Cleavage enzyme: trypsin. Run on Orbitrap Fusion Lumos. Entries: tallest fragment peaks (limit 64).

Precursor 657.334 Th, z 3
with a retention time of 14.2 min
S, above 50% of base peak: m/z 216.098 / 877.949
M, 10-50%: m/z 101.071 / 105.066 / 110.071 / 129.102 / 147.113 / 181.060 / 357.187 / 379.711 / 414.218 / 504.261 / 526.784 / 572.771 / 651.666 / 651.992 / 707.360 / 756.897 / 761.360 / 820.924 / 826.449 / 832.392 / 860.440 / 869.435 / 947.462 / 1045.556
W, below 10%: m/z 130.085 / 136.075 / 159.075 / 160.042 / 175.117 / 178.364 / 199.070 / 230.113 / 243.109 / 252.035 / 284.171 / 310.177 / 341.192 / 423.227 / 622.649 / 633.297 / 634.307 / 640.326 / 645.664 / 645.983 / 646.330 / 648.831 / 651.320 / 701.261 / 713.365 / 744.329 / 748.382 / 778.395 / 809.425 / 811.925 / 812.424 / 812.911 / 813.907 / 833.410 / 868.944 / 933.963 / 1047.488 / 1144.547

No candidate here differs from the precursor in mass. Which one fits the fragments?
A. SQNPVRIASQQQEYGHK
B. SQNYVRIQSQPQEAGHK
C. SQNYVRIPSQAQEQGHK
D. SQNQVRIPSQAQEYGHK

D, that is, SQNQVRIPSQAQEYGHK. Matches (b and y ions) = 9 for A, 7 for B, 8 for C and 18 for D.

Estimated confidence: very strong
Annotation:
- 877.949: y15²⁺
- 216.098: b2
- 756.897: y13²⁺
- 707.360: y12²⁺
- 129.102: y1-H2O
- 147.113: y1
- 869.435: y15-NH3²⁺
- 820.924: y14²⁺
- 832.392: y7
- 110.071: imm. H
- 826.449: b7
- 572.771: y10²⁺
- 761.360: y6
- 504.261: y4
- 357.187: b6²⁺
- 101.071: imm. Q
- 1144.547: y10
- 812.424: y14-H2O²⁺ 13C
- 868.944: y15-H2O²⁺
- 130.085: y1-NH3
- 713.365: b6
- 633.297: y5
- 341.192: y3
- 651.320: precursor-H2O³⁺
- 136.075: imm. Y
- 199.070: b2-NH3
- 284.171: y2
- 1047.488: y9
- 744.329: y6-NH3
- 748.382: y13-NH3²⁺
- 243.109: QN internal
- 811.925: y14-H2O²⁺
- 809.425: b7-NH3